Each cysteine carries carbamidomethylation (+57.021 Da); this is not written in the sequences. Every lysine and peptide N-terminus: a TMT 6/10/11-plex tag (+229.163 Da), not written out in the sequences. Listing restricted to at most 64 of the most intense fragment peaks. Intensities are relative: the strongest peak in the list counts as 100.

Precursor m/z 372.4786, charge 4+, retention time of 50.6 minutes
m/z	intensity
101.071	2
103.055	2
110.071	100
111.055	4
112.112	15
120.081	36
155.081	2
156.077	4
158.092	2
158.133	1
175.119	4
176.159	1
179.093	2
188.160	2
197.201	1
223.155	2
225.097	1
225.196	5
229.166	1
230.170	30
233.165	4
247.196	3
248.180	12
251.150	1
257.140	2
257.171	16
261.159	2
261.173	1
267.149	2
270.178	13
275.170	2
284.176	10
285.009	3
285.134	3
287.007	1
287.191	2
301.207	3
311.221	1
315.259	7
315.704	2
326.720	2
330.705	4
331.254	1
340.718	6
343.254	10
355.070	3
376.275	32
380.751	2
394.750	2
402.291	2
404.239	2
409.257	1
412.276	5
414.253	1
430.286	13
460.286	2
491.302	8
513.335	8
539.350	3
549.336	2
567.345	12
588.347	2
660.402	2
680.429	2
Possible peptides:
#1 ISHLFFHK (0.99)
Chemical formula: C67[13C]8H113N15[15N]2O14
Precursor mass error: -0.6 ppm
Backbone bonds with an ion: 7 of 7
Source protein: Ubiquitin carboxyl-terminal hydrolase 7 (USP7, I3KF52)
Measured neutral mass: 1485.885 Da
Fragment assignments: 110.071: immonium H, 120.081: immonium F, 223.155: internal HL-CO, 225.097: internal SH, 230.170: intact tag, 233.165: internal LF-CO, 251.150: internal HL, 257.140: internal FH-CO, 257.171: y2^2, 261.159: internal LF, 275.170: b3-H2O^2, 284.176: b3^2, 285.134: internal FH, 315.259: a1, 330.705: y3^2, 340.718: b4^2, 343.254: b1, 376.275: y1, 402.291: a2, 404.239: y4^2, 412.276: b2-H2O, 414.253: b5^2, 430.286: b2, 513.335: y2, 539.350: a3, 549.336: b3-H2O, 567.345: b3, 660.402: y3, 680.429: b4

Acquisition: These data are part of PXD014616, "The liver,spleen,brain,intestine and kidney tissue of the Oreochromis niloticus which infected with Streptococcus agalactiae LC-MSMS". The sample analysed here came from Oreochromis niloticus niloticus. Conditions of this sample: fraction: 10. Protease for the digest: trypsin. The spectra come from Q Exactive, and fragmentation was by HCD.